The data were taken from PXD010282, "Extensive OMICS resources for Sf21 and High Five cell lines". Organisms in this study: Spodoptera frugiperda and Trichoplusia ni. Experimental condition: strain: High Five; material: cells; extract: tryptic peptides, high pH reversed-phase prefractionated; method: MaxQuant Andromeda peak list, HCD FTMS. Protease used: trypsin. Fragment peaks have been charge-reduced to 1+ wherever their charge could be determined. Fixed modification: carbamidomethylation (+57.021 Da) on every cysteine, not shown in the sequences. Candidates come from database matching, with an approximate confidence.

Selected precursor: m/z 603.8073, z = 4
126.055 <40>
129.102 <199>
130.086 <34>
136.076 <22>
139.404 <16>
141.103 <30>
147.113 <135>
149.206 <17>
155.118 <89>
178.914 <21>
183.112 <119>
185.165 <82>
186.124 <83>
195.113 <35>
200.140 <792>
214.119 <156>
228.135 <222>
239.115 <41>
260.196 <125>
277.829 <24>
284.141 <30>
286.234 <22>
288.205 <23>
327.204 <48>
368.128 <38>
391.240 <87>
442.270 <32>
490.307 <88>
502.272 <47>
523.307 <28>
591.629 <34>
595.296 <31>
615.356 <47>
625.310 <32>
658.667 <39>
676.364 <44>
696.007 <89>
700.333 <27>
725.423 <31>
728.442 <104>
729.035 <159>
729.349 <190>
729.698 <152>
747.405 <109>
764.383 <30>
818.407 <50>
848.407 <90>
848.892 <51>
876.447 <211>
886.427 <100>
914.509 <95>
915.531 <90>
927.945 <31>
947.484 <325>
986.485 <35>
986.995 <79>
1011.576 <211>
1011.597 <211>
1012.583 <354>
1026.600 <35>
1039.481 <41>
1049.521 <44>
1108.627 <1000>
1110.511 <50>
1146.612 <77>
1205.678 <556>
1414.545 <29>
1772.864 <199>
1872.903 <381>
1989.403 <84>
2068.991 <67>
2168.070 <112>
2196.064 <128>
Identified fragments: 147.113 y1, 260.196 y2, 391.240 y3, 490.307 y4, 676.364 y6, 747.405 y7, 876.447 y8, 947.484 y9, 1146.612 y11, 886.427 y16(2+), 1872.903 y17, 986.485 y18(2+), 696.007 y19(3+), 729.035 y20(3+), 228.135 b2, 327.204 b3, 129.102 y1-H2O, 130.086 y1-NH3, 927.945 y17-H2O(2+), 2068.991 y19-NH3, 2168.070 y20-NH3, 200.140 a2
Possible peptides:
1. NLVNVTHTEEEAKAEAADVMIK (very strong)
Modified residues: none | Precursor mass error: -0.1 ppm | Matched intensity: 40% | Bonds covered: 14 of 21